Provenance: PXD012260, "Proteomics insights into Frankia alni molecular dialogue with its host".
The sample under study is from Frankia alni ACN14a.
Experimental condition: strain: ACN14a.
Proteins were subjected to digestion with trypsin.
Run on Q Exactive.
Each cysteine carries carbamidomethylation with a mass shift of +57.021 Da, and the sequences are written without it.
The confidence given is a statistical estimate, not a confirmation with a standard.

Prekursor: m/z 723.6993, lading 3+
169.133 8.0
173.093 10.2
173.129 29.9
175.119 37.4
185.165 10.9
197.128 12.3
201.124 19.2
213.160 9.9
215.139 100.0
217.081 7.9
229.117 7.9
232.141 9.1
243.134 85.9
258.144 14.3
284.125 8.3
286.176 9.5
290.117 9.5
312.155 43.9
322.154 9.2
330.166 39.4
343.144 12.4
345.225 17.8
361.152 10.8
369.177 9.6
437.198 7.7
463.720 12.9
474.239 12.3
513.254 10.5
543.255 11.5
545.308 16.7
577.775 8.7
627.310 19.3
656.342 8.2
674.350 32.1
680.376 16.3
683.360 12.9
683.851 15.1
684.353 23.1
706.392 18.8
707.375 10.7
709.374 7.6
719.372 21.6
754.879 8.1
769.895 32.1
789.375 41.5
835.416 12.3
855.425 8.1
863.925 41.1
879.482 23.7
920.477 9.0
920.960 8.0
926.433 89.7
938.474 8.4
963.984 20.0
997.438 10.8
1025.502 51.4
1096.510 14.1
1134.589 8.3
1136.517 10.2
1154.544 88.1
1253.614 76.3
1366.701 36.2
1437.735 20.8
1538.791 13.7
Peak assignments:
internal TA: 173.093
internal SL-28: 173.129
y1: 175.119
internal LV-28: 185.165
internal SL: 201.124
internal LV: 213.160
a2: 215.139
internal ES: 217.081
internal VE: 229.117
y2: 232.141
b2: 243.134
internal SLG: 258.144
internal TAL: 286.176
internal GMT: 290.117
b3-18: 312.155
b3: 330.166
y3: 345.225
internal GMTA: 361.152
y8(2+): 463.720
y9(2+): 513.254
y5: 545.308
y10(2+): 577.775
y11(2+): 627.310
y6-18: 656.342
y6: 674.350
y12(2+): 683.851
y12(2+) iso1: 684.353
y13(2+): 719.372
y14(2+): 769.895
y7: 789.375
y15(2+): 835.416
y16(2+): 863.925
y8: 926.433
y18(2+): 963.984
y9: 1025.502
y10: 1154.544
y11: 1253.614
y12: 1366.701
y13: 1437.735
y14: 1538.791
Proposed peptide: IESLGMTALVEVHDEAELGR (almost certain, 99%)
Formula: C92H153N25O33S; Calculated monoisotopic mass: 2168.0783 Da; Mass error: -1.0 ppm; Bonds covered: 17 of 19; Protein match: Indole-3-glycerol phosphate synthase (trpC, Q0RFX9); Location: 155-174; Measured neutral mass: 2168.076 Da